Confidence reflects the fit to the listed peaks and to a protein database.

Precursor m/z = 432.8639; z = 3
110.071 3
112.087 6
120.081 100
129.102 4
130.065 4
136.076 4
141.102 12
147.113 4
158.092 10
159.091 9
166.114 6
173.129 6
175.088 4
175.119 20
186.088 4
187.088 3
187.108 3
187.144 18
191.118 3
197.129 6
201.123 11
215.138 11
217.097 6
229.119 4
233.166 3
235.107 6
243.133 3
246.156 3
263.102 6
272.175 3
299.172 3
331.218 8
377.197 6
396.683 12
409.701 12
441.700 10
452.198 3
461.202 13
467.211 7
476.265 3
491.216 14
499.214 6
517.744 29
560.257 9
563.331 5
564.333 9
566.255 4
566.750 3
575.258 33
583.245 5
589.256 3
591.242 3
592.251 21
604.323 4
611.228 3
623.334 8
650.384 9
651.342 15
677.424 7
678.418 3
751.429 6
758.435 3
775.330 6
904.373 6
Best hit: FDIEWC[Carbamidomethyl]DRR
Match probability: 0.99
Mods: carbamidomethylation on C6
Molecular formula: C56H81N17O17S
Explained intensity: 54%
Bond coverage: 6 of 8
Taxon: Mus musculus
Termini: one end was not made by the enzyme
Assignments: 112.087 (R-NH3 immonium), 120.081 (F immonium), 158.092 (y1-NH3), 159.091 (W immonium), 166.114 (y2^2), 175.119 (y1), 201.123 (internal-DI-CO), 215.138 (internal-IE-CO), 229.119 (internal-DI), 235.107 (a2), 243.133 (internal-IE), 263.102 (b2), 331.218 (y2), 396.683 (y5^2), 452.198 (y6-H2O^2), 461.202 (y6^2), 517.744 (y7^2), 566.255 (y8-H2O^2), 566.750 (y8-NH3^2), 575.258 (y8^2), 589.256 (y4-NH3), 775.330 (y5-NH3), 904.373 (y6-NH3)

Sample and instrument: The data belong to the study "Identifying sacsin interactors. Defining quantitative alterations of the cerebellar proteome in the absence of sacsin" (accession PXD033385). The study covers Homo sapiens and Mus musculus. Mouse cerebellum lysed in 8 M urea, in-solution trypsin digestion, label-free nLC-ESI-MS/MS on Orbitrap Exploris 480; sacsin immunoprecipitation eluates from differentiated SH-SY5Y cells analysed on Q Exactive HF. Conditions of this sample: strain: C57BL/6; material: cerebellum; genotype: Sacs knockout; extract: whole tissue lysate (8 M urea); method: Orbitrap Exploris 480. The digesting enzyme was trypsin. The peptide ions were fragmented by HCD.